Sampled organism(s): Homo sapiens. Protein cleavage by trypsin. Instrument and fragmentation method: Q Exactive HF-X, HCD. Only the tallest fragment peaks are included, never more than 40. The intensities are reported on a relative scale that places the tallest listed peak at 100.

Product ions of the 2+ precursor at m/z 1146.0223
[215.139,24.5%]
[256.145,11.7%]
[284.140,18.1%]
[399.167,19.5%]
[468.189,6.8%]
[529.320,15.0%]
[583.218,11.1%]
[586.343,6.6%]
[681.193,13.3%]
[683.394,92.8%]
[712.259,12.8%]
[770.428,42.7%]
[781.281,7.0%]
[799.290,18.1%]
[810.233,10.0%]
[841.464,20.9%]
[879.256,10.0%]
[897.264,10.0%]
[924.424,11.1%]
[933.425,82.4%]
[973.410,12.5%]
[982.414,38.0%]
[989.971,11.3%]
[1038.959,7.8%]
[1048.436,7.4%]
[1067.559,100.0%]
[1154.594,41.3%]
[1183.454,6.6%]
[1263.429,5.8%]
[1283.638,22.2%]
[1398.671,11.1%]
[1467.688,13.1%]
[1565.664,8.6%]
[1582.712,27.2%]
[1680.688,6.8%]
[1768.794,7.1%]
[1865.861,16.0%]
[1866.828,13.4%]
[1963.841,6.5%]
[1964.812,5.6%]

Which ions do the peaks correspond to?
215.139 = b2, 256.145 = int PW-CO, 284.140 = int PW, 399.167 = int PWD, 529.320 = y5, 586.343 = y6, 681.193 = int PWDS[+79.9663]D, 683.394 = y7, 770.428 = y8, 810.233 = int PWDS[+79.9663]DE, 841.464 = y9, 933.425 = y18-H3PO4^2, 973.410 = y18-H2O^2, 982.414 = y18^2, 989.971 = y19-H3PO4^2, 1038.959 = y19^2, 1067.559 = y11, 1154.594 = y12, 1283.638 = y13, 1398.671 = y14, 1467.688 = y15-H3PO4, 1565.664 = y15, 1582.712 = y16-H3PO4, 1680.688 = y16, 1768.794 = y17-H3PO4, 1865.861 = y18-H3PO4

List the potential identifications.
1. TLLPWDS[+79.9663]DESPEASPGPPGPR[+6.0201] 99%

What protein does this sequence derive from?
Histone-lysine N-methyltransferase 2B (KMT2B, Q9UMN6), residues 1026 to 1046.

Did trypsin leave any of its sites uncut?
Zero missed sites.